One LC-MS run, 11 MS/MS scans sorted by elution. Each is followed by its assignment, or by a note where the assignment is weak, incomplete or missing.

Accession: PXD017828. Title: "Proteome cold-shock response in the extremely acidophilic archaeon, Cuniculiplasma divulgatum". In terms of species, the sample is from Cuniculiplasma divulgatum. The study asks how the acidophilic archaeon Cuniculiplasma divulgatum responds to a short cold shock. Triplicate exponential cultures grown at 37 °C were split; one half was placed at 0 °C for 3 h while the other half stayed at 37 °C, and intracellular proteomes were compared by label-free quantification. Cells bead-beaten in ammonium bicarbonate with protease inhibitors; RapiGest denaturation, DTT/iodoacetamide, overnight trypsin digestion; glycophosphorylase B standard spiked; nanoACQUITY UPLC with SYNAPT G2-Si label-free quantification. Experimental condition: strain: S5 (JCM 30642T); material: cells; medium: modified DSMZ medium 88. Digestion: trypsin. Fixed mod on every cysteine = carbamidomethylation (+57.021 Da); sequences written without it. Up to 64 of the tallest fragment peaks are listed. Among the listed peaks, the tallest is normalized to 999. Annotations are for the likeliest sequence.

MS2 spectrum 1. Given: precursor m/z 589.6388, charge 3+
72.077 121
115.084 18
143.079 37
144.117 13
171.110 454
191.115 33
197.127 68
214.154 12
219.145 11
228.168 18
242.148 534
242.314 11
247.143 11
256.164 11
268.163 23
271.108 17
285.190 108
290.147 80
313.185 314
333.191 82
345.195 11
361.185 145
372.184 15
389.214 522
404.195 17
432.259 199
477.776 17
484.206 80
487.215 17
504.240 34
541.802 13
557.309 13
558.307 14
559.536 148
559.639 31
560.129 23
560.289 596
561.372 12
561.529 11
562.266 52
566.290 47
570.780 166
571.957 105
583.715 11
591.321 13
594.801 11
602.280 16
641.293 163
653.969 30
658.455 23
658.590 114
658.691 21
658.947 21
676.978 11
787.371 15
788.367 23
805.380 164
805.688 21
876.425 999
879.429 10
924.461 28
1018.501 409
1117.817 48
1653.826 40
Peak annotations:
y(17): 1653.826
b(2) +LG: 171.110
b(5) +NDS: 487.215
y(2)-H2O: 228.168
y(6)-H2O: 557.309
b(9)-NH3: 924.461
Suggested sequence: LGNDSELVLHGGGNASVK, probability 60%

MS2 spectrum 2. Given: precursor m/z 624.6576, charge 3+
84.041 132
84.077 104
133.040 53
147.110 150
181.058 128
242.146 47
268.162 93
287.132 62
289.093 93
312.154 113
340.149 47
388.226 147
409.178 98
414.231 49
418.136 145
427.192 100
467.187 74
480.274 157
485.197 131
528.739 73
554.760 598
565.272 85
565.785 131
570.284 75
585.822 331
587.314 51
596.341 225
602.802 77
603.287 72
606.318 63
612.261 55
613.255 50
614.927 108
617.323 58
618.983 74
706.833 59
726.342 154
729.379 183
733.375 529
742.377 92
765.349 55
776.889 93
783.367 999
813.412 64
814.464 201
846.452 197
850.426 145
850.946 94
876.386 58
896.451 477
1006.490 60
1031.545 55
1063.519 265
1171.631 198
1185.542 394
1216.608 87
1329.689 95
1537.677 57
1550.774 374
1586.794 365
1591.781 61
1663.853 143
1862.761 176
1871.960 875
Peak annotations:
y(7): 846.452
y(11): 1216.608
y(12) +L: 1329.689
y(13)^2 +Q: 729.379
y(14) +E: 1586.794
prec-NH3^3: 618.983
prec: 1871.960
Suggested sequence: ATIEQLQNAGIDRDTAR, probability 90%
Chemical formula: C76H130N26O29
Theoretical neutral mass: 1870.9497 Da
Residues whose order the peaks leave open: A1-I3, Q7-G10, I11-R17

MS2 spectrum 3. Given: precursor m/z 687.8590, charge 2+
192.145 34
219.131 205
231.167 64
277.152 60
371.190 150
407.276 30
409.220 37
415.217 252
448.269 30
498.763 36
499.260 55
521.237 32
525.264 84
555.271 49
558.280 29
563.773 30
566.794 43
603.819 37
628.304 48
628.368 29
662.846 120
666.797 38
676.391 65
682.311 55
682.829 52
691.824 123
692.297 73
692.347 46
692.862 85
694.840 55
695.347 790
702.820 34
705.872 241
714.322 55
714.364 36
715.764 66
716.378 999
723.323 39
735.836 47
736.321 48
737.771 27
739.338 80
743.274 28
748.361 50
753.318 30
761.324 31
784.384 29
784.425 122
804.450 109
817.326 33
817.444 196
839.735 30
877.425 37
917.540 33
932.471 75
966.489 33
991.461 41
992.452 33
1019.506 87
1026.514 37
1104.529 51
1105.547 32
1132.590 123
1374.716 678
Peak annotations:
y(7): 817.444
y(8) +D: 932.471
y(9) +S: 1019.506
y(10) +L: 1132.590
y(10)^2: 566.794
b(5): 558.280
prec: 1374.716
Suggested sequence: EILSDPETTTIR, probability 90%
Chemical formula: C58H99N15O23
Theoretical neutral mass: 1373.7038 Da
Residues whose order the peaks leave open: E1-I2, P6-R12

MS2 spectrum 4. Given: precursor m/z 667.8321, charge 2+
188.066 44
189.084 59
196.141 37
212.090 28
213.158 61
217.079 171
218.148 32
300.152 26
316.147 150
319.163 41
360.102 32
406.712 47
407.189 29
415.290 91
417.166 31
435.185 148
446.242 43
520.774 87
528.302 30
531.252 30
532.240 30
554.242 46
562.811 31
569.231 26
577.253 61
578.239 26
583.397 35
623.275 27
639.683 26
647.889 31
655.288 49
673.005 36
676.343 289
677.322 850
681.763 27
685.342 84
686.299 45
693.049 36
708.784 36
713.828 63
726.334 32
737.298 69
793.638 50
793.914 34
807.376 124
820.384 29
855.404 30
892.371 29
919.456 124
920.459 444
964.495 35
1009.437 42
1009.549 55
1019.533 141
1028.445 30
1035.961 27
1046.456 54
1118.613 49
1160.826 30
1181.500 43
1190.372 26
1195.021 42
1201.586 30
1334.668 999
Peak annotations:
y(7): 807.376
y(8) +I: 920.459
y(9) +V: 1019.533
y(10) +V: 1118.613
b(2) +SE: 217.079
b(3) +V: 316.147
b(5) +VI: 528.302
b(8)-H2O: 855.404
a(2): 189.084
prec: 1334.668
Suggested sequence: SEVVIDETDLSK, probability 90%
Chemical formula: C56H95N13O24
Theoretical neutral mass: 1333.6613 Da
Residues whose order the peaks leave open: S1-E2, D6-K12

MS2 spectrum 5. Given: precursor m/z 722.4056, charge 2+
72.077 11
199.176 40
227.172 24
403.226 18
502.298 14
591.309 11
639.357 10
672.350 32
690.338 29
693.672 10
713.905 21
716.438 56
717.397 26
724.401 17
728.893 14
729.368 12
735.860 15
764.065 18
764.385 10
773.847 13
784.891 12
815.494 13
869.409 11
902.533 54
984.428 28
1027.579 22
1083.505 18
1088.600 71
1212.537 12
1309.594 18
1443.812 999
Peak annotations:
y(4): 403.226
y(5) +V: 502.298
y(7) +TI: 716.438
y(8) +V: 815.494
y(9) +S: 902.533
y(11) +GE: 1088.600
b(2) +LL: 227.172
prec-NH3^2: 713.905
prec: 1443.812
Suggested sequence: LLEGESVTIVNAAK, probability 99%
Chemical formula: C63H110N16O22
Theoretical neutral mass: 1442.7981 Da
Residues whose order the peaks leave open: G4-E5, T8-I9, N11-K14

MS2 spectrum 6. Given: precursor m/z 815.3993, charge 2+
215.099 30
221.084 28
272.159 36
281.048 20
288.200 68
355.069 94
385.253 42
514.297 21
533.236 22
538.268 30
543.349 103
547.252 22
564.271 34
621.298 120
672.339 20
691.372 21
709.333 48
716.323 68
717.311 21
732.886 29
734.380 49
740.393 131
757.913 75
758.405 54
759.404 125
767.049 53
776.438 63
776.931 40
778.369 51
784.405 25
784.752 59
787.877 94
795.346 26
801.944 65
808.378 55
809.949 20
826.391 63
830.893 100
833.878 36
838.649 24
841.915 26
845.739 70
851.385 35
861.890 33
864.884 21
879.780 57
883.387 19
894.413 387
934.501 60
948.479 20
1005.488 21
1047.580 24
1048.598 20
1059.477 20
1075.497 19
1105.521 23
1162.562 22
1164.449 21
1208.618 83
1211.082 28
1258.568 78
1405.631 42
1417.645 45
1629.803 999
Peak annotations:
y(13): 1417.645
y(13)^2: 709.333
b(8): 851.385
prec: 1629.803
Suggested sequence: VIYGDTDSVFIESGK, probability 60%

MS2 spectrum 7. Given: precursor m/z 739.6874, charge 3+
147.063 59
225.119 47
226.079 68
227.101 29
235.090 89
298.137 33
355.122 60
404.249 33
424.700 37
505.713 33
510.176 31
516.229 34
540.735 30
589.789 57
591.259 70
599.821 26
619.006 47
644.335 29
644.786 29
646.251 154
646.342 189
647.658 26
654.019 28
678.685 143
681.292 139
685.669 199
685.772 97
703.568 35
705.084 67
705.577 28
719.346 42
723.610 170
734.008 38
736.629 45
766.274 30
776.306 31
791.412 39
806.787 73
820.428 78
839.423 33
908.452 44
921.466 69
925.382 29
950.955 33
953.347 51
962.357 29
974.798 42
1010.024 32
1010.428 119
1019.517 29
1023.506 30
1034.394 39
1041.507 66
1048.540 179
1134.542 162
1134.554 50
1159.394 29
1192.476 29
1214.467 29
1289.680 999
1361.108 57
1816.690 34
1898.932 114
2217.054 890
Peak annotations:
y(10): 1019.517
y(17)^2: 921.466
y(18) +G: 1898.932
y(19)^2 +F: 1023.506
prec-NH3^3: 734.008
prec: 2217.054
Suggested sequence: GNFGNFEITAFGSDKTPESAK, probability 60%

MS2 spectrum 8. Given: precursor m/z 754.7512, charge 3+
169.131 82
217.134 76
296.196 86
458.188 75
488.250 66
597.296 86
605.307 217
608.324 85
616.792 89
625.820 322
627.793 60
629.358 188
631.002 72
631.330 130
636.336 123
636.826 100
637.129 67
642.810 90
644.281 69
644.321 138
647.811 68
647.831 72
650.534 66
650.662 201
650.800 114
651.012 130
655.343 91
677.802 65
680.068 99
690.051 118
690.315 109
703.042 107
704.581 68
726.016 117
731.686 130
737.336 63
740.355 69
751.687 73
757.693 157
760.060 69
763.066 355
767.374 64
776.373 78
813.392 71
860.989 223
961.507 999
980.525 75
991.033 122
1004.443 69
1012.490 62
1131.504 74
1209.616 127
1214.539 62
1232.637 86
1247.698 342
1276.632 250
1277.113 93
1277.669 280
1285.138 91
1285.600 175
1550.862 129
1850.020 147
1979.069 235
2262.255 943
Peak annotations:
y(15): 1550.862
y(17)^2 +GI: 860.989
y(18) +E: 1850.020
y(19) +E: 1979.069
y(7)-NH3: 655.343
prec: 2262.255
Suggested sequence: GLIEEGIALNDRLPVNPSGGLK, probability 60%

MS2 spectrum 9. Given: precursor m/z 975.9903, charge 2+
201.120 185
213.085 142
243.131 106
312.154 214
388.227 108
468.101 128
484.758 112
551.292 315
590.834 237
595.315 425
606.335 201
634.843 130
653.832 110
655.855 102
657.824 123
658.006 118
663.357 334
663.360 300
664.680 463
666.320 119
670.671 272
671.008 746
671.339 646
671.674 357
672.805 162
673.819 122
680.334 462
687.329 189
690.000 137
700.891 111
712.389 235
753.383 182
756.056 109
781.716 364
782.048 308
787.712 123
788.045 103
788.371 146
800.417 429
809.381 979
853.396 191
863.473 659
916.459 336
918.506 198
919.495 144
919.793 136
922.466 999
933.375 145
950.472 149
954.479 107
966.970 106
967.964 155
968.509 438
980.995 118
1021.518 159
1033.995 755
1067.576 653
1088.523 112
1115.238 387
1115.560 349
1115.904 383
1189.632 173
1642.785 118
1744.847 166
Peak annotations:
y(6): 606.335
y(7) +G: 663.357
y(9) +SL: 863.473
b(10): 1088.523
a(2): 201.120
prec-H2O^2: 966.970
Suggested sequence: EVSESSENLISLGGGVFAR, probability 60%

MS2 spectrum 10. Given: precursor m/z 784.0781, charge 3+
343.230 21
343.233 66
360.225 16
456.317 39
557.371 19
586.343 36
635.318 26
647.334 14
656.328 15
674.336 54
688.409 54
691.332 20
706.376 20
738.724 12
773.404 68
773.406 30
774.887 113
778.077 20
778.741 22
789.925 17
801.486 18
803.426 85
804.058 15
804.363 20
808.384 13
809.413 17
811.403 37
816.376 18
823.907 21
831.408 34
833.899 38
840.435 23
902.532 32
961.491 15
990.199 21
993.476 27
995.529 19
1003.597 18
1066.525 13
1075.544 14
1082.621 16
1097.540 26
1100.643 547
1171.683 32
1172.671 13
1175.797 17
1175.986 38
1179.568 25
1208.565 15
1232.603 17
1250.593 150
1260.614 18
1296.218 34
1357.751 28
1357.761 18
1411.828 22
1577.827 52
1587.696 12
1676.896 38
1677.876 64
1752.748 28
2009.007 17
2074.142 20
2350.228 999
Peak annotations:
y(3) +PVK: 343.233
y(4) +L: 456.317
y(5) +T: 557.371
y(6) +M: 688.409
y(7) +L: 801.486
y(8) +T: 902.532
y(9) +T: 1003.597
y(10) +P: 1100.643
y(11) +A: 1171.683
y(11)^2: 586.343
y(13) +GE: 1357.751
y(15) +GY: 1577.827
y(16) +V: 1676.896
y(21)^2: 1075.544
b(7): 674.336
b(8) +V: 773.404
b(10) +GY: 993.476
b(12) +GE: 1179.568
b(13) +A: 1250.593
y(10)-H2O: 1082.621
b(7)-H2O: 656.328
b(13)-H2O: 1232.603
prec-H2O^3: 778.077
prec: 2350.228
Suggested sequence: VTTSDGIVGYGEAPTTLMTLPVK, probability 99%
Chemical formula: C104H172N24O35S
Theoretical neutral mass: 2349.2138 Da
Residues whose order the peaks leave open: V1-T2, T3-I7, G9-Y10, G11-E12, P21-K23

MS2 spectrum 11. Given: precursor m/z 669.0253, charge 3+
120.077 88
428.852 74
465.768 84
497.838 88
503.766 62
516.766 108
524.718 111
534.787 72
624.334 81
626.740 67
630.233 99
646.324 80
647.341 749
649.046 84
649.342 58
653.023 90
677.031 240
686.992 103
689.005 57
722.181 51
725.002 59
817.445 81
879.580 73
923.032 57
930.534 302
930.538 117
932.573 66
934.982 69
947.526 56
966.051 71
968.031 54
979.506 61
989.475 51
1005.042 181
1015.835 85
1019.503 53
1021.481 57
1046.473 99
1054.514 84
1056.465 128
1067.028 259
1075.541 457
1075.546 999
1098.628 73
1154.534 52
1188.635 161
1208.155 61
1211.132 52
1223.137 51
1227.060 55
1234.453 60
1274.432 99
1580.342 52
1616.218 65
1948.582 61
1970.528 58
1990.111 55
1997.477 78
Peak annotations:
y(9): 1075.541
y(10) +I: 1188.635
b(8): 817.445
b(9) +I: 930.534
Suggested sequence: ASPLFSTLIPDFNDQVLK, probability 60%